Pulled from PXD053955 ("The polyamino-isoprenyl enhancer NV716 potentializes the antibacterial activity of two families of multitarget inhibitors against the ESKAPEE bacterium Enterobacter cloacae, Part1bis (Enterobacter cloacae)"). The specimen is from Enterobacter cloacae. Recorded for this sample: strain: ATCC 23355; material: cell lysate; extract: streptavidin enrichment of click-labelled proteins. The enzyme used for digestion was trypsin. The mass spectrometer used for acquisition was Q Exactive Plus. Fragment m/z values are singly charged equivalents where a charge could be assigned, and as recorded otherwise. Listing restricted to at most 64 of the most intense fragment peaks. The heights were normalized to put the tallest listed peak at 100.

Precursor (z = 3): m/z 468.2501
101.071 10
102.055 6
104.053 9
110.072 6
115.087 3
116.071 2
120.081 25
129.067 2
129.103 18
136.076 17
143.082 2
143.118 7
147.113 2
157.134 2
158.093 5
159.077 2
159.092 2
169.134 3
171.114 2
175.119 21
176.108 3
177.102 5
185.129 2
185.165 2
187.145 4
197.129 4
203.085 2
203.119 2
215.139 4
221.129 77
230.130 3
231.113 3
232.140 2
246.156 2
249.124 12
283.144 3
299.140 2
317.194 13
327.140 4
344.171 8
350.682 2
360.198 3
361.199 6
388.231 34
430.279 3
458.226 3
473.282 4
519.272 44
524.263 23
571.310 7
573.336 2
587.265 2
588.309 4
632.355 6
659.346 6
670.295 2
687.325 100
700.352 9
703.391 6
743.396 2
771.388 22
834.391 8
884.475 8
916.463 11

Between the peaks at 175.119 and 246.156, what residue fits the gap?
Measured gap 71.037 versus residue mass 71.037: a match to alanine (A).

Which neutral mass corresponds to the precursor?
1401.728 Da, obtained as 3 × (m/z − 1.00728).

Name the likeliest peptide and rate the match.
KAEEIEALMAAAR
Confidence in the match: 99%

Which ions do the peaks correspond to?
mz,ion
102.055,immonium E
104.053,immonium M
158.093,y1-NH3
175.119,y1
246.156,y2
317.194,y3
350.682,b6++
388.231,y4
458.226,b4
519.272,y5
571.310,b5
632.355,y6
700.352,b6
703.391,y7
743.396,a7
771.388,b7
884.475,b8

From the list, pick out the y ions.
y1, y2, y3, y4, y5, y6 and y7.

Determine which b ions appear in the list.
b4, b5, b6, b7 and b8.

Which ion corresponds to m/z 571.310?
At m/z 571.310 the ion is b5, which denotes the first 5 residues (KAEEI), charge 1+.

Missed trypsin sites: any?
The peptide has 1, after K1.